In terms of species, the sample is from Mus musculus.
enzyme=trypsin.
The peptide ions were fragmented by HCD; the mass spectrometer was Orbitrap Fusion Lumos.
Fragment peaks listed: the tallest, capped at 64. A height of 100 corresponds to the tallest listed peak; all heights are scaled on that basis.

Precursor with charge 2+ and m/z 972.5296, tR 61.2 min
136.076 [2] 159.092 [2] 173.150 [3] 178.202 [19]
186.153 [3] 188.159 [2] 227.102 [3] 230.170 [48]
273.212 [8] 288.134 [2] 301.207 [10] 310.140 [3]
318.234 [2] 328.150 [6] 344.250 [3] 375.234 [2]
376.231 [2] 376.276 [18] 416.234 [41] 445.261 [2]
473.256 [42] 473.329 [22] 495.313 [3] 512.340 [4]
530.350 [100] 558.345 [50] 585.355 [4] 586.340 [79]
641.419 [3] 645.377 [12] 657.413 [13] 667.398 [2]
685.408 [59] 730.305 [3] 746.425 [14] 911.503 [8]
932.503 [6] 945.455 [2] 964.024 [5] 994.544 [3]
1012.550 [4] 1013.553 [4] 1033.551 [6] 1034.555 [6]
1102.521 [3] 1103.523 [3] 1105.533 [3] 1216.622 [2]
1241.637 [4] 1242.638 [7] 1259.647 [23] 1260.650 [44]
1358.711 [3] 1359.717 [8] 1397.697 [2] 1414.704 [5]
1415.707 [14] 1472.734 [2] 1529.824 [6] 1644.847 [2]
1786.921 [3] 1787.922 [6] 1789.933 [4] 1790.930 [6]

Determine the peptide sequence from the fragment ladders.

The precursor at m/z 972.5296 with charge 2+ has a neutral mass of 1943.045 Da.

Take water plus a proton (19.018) as the start and read the y series from the C-terminus:
y1 376.276: +357.258 = K(+229.16)
y2 473.329: +97.053 = P
y3 530.350: +57.021 = G
y4 645.377: +115.027 = D
y5 746.425: +101.048 = T
y6 932.503: +186.078 = W
y7 1033.551: +101.048 = T
y9 1259.647: +226.096 = maybe E + P; order not shown
y10 1358.711: +99.064 = V
Gap between the last y ion and the whole peptide (MH+): 585.34 = residues not identified by this step

The b ladder begins at 1.007 (a proton) and is read from the N-terminus:
b1 301.207: +300.200 = A with the terminal +229.16
b2 416.234: +115.027 = D
b3 473.256: +57.022 = G
b4 586.340: +113.084 = L/I
b5 685.408: +99.068 = V
b7 911.503: +226.095 = maybe E + P; order not shown
b8 1012.550: +101.047 = T
b? 1414.704: +402.154 = residues not identified by this step
Whole peptide (MH+, less water) minus the last b ion: 511.34 = residues not identified by this step

The steps fix [TMT6plex]-ADGLV[gap 226.095]TWTDGPK[TMT6plex], where a mass stands for residues that they leave open. Leu and Ile weigh the same, so both are written L.

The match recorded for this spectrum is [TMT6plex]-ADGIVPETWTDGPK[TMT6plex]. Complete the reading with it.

226.095 = PE (calculated 226.095)
The whole peptide comes to 1943.041 Da, against 1943.045 measured.

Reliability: confident, 99%
Assignments:
- 530.35: y3
- 586.34: b4
- 685.41: b5
- 558.35: a4
- 230.17: cleaved tag
- 473.26: b3
- 416.23: b2
- 1259.65: y9
- 473.33: y2
- 376.28: y1
- 746.43: y5
- 657.41: a5
- 645.38: y4
- 301.21: b1
- 273.21: a1
- 911.50: b7
- 932.50: y6
- 1034.56: y7 isotope
- 1033.55: y7
- 328.15: internal PET
- 964.02: p-NH3++
- 1414.70: b11
- 1013.55: b8 isotope
- 1012.55: b8
- 1241.64: y9-H2O
- 512.34: y3-H2O
- 1358.71: y10
- 730.31: internal PETWTD
- 994.54: b8-H2O
- 227.10: internal PE
- 310.14: internal PET-H2O
- 667.40: b5-H2O
- 159.09: imm W
- 445.26: a3
- 288.13: internal TW